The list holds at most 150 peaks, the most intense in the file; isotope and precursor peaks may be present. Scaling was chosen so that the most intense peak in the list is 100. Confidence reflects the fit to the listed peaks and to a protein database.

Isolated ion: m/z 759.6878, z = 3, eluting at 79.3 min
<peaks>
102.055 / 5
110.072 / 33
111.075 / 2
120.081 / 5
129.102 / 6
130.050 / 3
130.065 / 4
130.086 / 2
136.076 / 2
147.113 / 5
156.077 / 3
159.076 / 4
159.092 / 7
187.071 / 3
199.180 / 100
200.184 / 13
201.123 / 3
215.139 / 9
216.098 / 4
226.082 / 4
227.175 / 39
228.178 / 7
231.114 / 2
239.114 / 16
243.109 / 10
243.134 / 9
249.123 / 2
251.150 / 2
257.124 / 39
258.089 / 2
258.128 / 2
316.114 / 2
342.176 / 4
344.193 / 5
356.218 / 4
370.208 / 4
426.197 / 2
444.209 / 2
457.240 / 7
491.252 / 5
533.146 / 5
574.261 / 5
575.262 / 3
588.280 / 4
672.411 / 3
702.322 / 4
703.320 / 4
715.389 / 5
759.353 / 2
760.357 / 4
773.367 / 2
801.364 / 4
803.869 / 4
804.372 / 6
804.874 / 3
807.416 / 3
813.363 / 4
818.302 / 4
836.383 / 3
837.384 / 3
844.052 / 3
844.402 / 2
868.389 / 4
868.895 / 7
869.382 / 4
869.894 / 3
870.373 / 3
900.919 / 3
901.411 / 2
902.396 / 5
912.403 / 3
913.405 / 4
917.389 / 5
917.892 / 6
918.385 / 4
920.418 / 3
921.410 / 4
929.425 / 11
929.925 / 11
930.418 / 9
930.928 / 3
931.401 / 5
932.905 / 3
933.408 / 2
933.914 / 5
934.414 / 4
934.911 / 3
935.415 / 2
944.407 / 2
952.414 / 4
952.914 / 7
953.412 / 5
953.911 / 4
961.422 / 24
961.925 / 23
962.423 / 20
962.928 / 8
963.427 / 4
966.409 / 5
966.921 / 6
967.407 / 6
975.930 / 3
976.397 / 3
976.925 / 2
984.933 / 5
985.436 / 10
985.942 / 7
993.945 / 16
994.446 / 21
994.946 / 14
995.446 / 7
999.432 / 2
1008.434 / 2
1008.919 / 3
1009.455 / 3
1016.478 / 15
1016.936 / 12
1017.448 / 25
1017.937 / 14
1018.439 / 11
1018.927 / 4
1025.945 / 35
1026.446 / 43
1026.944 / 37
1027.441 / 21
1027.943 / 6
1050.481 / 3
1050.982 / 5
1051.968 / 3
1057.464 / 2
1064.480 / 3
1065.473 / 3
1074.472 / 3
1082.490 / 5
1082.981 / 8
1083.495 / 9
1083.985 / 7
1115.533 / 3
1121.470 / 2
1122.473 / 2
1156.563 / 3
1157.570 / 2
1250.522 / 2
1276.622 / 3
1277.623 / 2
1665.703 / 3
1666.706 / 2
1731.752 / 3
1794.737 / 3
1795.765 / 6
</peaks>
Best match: LLEGEESRLESGM(ox)QNMSIHT
Estimated probability: 0.99
Elemental formula: C92H153N27O36S2 | Theoretical neutral mass: 2276.0413 Da | Explained intensity: 65% | Bonds covered: 13 of 19 | Precursor neutral mass: 2276.042 Da | Order taken from the database: S7-L9, S11-Q14, H19-T20
Peak identities: y1-H2O 102.055, imm H 110.072, imm H isotope 111.075, int(EG-CO) 159.076, int(EG) 187.071, a2 199.180, a2 isotope 200.184, int(SI) 201.123, int(LE-CO) 215.139, b2 227.175, b2 isotope 228.178, y2-H2O 239.114, int(QN) 243.109, int(LE) 243.134, int(IH) 251.150, y2 257.124, y2 isotope 258.128, int(EGE) 316.114, b3 356.218, y3 370.208, y4 457.240, y5 588.280, y6 702.322, y6 isotope 703.320, y14++ 803.869, y14++ isotope 804.372, y14++ 2nd isotope 804.874, y7-NH3 813.363, b15-H2O++ 836.383, y15++ 868.389, y15++ isotope 868.895, b16-NH3++ 902.396, y17-CH4SO++ 929.425, y17-CH4SO++ isotope 929.925, y17-CH4SO++ 2nd isotope 930.418, y16++ 932.905, y16++ isotope 933.408, y17-H2O++ 952.414, y17-NH3++ 952.914, y17-NH3++ isotope 953.412, y17-NH3++ 2nd isotope 953.911, y17++ 961.422, y17++ isotope 961.925, y17++ 2nd isotope 962.423, y17++ 3rd isotope 962.928, y18-CH4SO++ 993.945, y18-CH4SO++ isotope 994.446, y18-CH4SO++ 2nd isotope 994.946, y18-CH4SO++ 3rd isotope 995.446, y18-H2O++ 1016.936, y18++ 1025.945, y18++ isotope 1026.446, y18++ 2nd isotope 1026.944, y18++ 3rd isotope 1027.441, y19-CH4SO++ 1050.481, y19-CH4SO++ isotope 1050.982, y19++ 1082.490, y10 1121.470, y10 isotope 1122.473, y11 1250.522

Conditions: This one is from Homo sapiens. Recorded for this sample: method: Q Exactive, LC-MS/MS. The experiment used HCD for fragmentation.